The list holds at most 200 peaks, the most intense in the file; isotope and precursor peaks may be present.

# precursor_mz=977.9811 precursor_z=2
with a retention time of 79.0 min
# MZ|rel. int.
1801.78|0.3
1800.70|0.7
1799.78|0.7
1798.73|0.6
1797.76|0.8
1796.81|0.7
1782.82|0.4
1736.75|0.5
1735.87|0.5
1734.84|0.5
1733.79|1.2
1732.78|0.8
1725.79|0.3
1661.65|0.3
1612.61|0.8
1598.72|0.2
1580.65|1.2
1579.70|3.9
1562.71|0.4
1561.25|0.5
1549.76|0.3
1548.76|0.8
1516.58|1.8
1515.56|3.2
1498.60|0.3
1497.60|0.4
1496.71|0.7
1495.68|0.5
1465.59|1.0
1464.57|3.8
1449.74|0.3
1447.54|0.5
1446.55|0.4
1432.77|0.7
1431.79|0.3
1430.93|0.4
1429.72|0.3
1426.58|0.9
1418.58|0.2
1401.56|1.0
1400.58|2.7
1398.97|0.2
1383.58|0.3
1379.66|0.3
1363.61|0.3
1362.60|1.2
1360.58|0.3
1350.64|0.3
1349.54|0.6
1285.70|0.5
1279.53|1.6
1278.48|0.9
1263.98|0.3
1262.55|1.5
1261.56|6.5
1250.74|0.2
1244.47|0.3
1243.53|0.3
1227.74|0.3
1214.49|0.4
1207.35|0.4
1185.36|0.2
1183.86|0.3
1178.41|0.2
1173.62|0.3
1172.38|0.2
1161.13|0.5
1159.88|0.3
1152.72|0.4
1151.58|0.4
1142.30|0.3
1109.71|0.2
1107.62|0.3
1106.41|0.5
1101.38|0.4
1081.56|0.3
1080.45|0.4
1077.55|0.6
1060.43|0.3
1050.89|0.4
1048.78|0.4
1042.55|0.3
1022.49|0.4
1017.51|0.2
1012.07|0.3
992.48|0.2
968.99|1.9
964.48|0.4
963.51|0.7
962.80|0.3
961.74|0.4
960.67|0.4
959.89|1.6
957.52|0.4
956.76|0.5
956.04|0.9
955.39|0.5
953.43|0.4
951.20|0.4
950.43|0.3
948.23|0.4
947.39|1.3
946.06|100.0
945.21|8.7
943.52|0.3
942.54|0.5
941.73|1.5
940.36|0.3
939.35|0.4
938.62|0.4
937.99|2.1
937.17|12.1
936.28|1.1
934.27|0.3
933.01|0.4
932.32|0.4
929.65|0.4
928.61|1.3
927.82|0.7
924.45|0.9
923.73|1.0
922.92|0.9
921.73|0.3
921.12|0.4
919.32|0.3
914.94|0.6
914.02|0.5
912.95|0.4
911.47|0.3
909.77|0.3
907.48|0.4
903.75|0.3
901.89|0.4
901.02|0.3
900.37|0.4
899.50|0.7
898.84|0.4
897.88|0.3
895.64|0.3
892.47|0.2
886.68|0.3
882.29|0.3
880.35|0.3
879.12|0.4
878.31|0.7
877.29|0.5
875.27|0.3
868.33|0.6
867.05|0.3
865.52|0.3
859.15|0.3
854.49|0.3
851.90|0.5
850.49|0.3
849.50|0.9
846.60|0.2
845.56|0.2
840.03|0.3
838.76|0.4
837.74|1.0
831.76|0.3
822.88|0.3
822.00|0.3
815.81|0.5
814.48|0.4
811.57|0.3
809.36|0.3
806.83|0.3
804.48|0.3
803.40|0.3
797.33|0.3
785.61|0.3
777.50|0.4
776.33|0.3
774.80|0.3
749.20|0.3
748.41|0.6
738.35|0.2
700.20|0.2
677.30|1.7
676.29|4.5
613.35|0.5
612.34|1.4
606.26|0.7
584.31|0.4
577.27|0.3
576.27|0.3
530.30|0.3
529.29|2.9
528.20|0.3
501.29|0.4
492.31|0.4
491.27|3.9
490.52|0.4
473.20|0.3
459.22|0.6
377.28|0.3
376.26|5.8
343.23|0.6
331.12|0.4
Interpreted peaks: 376.26 = y1 +K(tmt), 491.27 = y2 +D, 529.29 = b3 +(tmt)-LGE, 676.29 = b4 +M(ox), 1464.57 = b11, 1579.70 = b12 +D, 377.28 = y1 iso1, 492.31 = y2 iso1, 530.30 = b3 iso1, 1465.59 = b11 iso1, 1580.65 = b12 iso1
Best candidate: (tmt)-LGEM(ox)W(ox)NNTAADDK(tmt) (0.35)
Measured neutral mass: 1953.948 Da

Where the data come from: The sample analysed here came from Mus musculus. Proteins were cut into peptides with trypsin. Instrument: Orbitrap Fusion Lumos (fragmentation by CID). MS2 resolution: low (0.5 m/z tolerance).